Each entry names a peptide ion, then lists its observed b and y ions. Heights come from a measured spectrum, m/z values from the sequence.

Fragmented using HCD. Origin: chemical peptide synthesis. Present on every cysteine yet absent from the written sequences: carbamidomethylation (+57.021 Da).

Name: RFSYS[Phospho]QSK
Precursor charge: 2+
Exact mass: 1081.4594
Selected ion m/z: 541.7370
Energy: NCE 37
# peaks
234.145[1000](y2) 147.113[890](y1) 304.177[410](b2)
554.272[110](b4) 362.203[60](y3) 721.271[60](b5)
849.329[60](b6) 361.139[30](b5(2+)) 391.209[30](b3)
END

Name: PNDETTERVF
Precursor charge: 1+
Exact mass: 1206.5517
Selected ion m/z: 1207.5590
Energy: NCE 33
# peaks
881.436[1000](y7) 943.412[500](b8) 421.256[400](y3)
327.130[330](b3) 752.394[320](y6) 456.173[230](b4)
1042.480[210](b9) 996.463[180](y8) 557.220[140](b5)
550.298[110](y4) 651.346[90](y5) 212.103[60](b2)
END

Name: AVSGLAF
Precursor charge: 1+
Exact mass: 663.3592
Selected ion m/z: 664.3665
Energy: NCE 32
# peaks
258.145[1000](b3) 237.123[440](y2) 315.166[420](b4)
171.113[360](b2) 428.250[300](b5) 166.086[140](y1)
499.287[140](b6)
END

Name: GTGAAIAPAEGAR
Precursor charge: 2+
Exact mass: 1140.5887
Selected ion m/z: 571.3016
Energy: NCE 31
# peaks
671.347[1000](y7) 600.310[890](y6) 784.431[590](y8)
855.468[430](y9) 358.172[190](b5) 287.135[130](b4)
175.119[80](y1) 303.178[70](y3) 983.527[70](y11)
300.659[60](y6(2+)) 471.256[60](b6) 159.076[50](b2)
216.098[50](b3) 542.293[50](b7) 336.177[30](y7(2+))
926.505[30](y10) 246.156[20](y2) 503.257[20](y5)
END

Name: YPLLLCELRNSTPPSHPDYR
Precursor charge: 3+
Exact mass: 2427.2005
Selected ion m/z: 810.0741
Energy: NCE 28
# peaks
484.733[1000](y8(2+)) 968.458[727](y8) 338.182[682](y2)
971.465[500](y16(2+)) 1028.007[500](y17(2+)) 914.923[455](y15(2+))
1084.549[409](y18(2+)) 1046.020[273](b18(2+)) 261.123[227](b2)
871.406[227](y7) 1460.757[227](b12) 374.207[182](b3)
487.292[182](b4) 730.882[182](b12(2+)) 770.387[136](y13(2+))
1133.076[136](y19(2+)) 550.262[91](y4) 680.358[91](b11(2+))
713.845[91](y12(2+))
END